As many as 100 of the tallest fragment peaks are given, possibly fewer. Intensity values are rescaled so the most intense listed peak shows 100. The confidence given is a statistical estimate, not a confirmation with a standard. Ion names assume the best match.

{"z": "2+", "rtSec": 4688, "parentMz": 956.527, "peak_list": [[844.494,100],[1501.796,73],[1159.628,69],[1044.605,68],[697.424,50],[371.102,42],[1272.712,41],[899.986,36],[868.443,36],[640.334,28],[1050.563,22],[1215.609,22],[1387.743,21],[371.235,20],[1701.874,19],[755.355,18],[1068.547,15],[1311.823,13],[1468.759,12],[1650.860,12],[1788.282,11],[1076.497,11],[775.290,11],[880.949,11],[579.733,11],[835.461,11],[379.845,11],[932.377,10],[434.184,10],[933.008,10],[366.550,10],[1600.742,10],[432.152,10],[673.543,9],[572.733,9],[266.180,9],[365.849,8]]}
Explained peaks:
697.424	y7
844.494	y8 +F
1044.605	y10 +SI
1159.628	y11 +D
1272.712	y12 +L
1387.743	y13 +D
1501.796	y14 +N
1701.874	y16 +SI
899.986	y17 2+ +P
640.334	b6
868.443	b8 +LD
1068.547	b10 +SI
1215.609	b11 +F
1468.759	b14 +GPV
1050.563	b10-H2O
1650.860	b16-H2O
Call: LPSINDLDSIFGPVLSPK
Chance of being right: 0.99
Chemical formula: C88H142N20O27
Monoisotopic mass: 1911.0353 Da
Share of listed intensity explained: 70%
Cleavages seen: 10 of 17
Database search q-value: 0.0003
Protein: SH3-containing GRB2-like protein 3-interacting protein 1 (SGIP1, Q9BQI5)
Species: Homo sapiens
Order not fixed by the main ion series: S3-I4, S9-I10, G12-V14, L15-K18

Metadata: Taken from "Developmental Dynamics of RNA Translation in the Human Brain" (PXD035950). Sample source (organism): Homo sapiens. Proteolytic enzyme: trypsin. Spectra from LTQ Orbitrap Velos, fragmentation method CID.